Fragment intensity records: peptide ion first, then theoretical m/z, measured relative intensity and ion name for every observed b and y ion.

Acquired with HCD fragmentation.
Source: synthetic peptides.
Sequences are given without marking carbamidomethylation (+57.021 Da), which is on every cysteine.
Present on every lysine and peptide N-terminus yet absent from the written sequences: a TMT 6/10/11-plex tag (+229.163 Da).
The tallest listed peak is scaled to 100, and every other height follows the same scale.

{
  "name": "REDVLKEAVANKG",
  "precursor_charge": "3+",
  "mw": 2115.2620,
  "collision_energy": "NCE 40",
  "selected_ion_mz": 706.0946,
  "peak_list": [[315.674, 5, "b3 2+"], [386.271, 17, "b1"], [433.297, 16, "y2"], [515.314, 8, "b2"], [547.340, 20, "y3"], [600.379, 14, "b6 2+"], [618.377, 35, "y4"], [630.341, 51, "b3"], [637.895, 11, "y8 2+"], [664.901, 35, "b7 2+"], [694.437, 6, "y9 2+"], [700.419, 100, "b8 2+"], [717.446, 18, "y5"], [729.409, 8, "b4"], [743.971, 19, "y10 2+"], [749.953, 23, "b9 2+"], [785.472, 9, "b10 2+"], [788.483, 24, "y6"], [801.485, 8, "y11 2+"], [842.493, 21, "b5"], [866.006, 10, "y12 2+"], [917.525, 11, "y7"]]
}

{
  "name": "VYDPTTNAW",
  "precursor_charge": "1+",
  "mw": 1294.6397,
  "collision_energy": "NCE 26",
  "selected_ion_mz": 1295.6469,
  "peak_list": [[329.239, 7, "b1"], [492.302, 9, "b2"], [607.329, 100, "b3"], [689.325, 10, "y6"], [704.382, 2, "b4"], [804.352, 2, "y7"], [805.429, 9, "b5"], [906.477, 9, "b6"], [967.416, 3, "y8"], [1020.520, 19, "b7"], [1091.557, 38, "b8"]]
}

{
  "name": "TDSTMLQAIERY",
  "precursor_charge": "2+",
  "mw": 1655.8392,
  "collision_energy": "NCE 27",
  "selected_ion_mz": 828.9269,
  "peak_list": [[331.218, 13, "b1"], [338.182, 25, "y2"], [446.245, 73, "b2"], [467.225, 6, "y3"], [533.277, 11, "b3"], [634.325, 13, "b4"], [651.346, 7, "y5"], [738.390, 89, "b11 2+"], [765.365, 30, "b5"], [779.405, 11, "y6"], [878.449, 31, "b6"], [892.489, 14, "y7"], [1006.508, 30, "b7"], [1023.529, 14, "y8"], [1077.545, 42, "b8"], [1124.577, 18, "y9"], [1190.629, 20, "b9"], [1211.609, 100, "y10"], [1319.671, 22, "b10"], [1326.636, 36, "y11"]]
}

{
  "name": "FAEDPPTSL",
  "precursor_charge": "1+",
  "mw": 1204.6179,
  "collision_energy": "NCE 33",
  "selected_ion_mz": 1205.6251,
  "peak_list": [[377.239, 10, "b1"], [417.234, 3, "y4"], [448.276, 8, "b2"], [514.287, 23, "y5"], [577.318, 13, "b3"], [692.345, 100, "b4"], [789.398, 4, "b5"], [987.498, 1, "b7"]]
}

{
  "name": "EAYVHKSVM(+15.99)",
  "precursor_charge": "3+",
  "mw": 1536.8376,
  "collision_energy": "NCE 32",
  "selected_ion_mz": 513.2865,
  "peak_list": [[166.053, 100, "y1"], [359.213, 4, "b1"], [415.224, 15, "b5 2+"], [423.739, 9, "y5 2+"], [430.250, 14, "b2"], [593.313, 53, "b3"], [593.853, 24, "b6 2+"], [637.369, 10, "b7 2+"], [686.903, 6, "b8 2+"], [692.382, 67, "b4"], [709.412, 12, "y4"], [829.441, 7, "b5"], [846.471, 11, "y5"]]
}

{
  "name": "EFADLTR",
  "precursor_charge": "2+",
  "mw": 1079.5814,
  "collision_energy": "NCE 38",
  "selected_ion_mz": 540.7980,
  "peak_list": [[175.119, 68, "y1"], [276.167, 6, "y2"], [359.213, 26, "b1"], [389.251, 88, "y3"], [504.278, 4, "y4"], [506.281, 13, "b2"], [575.315, 5, "y5"], [577.318, 13, "b3"], [692.345, 100, "b4"], [722.383, 16, "y6"], [805.429, 19, "b5"], [906.477, 8, "b6"]]
}